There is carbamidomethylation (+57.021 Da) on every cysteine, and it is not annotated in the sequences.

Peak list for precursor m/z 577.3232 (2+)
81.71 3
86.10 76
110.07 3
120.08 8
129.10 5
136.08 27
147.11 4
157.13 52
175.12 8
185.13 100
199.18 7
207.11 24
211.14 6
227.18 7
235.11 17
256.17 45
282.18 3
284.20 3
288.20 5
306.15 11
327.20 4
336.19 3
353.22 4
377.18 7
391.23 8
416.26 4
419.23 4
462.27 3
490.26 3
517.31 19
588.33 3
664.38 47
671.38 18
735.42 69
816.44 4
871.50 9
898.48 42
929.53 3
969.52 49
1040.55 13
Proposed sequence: LAAYAFTQLR
Reliability: very high
Mods: none
Theoretical neutral mass: 1152.6291 Da
Precursor error: +2.3 ppm
Intensity explained: 88%
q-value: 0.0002
Neutral mass: 1152.632 Da
Fragment matches:
81.71 3 n/a
86.10 76 imm L/I
110.07 3 n/a
120.08 8 imm F
129.10 5 n/a
136.08 27 imm Y
147.11 4 n/a
157.13 52 a2
175.12 8 y1
185.13 100 b2
199.18 7 n/a
207.11 24 internal AY-CO
211.14 6 n/a
227.18 7 n/a
235.11 17 internal AY
256.17 45 b3
282.18 3 n/a
284.20 3 n/a
288.20 5 y2
306.15 11 internal AAY
327.20 4 n/a
336.19 3 n/a
353.22 4 n/a
377.18 7 internal FTQ
391.23 8 a4
416.26 4 y3
419.23 4 b4
462.27 3 a5
490.26 3 b5
517.31 19 y4
588.33 3 n/a
664.38 47 y5
671.38 18 n/a
735.42 69 y6
816.44 4 n/a
871.50 9 n/a
898.48 42 y7
929.53 3 n/a
969.52 49 y8
1040.55 13 y9

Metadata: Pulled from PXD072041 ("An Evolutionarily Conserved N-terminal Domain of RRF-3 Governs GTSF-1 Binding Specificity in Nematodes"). Organisms in this study: Caenorhabditis briggsae and Pristionchus pacificus. Experimental condition: material: whole animals (gravid adults); genotype: wild type; treatment: IgG control (rabbit IgG); time: adult; extract: immunoprecipitation. Cleavage enzyme: trypsin. Instrument and fragmentation method: Q Exactive Plus, HCD.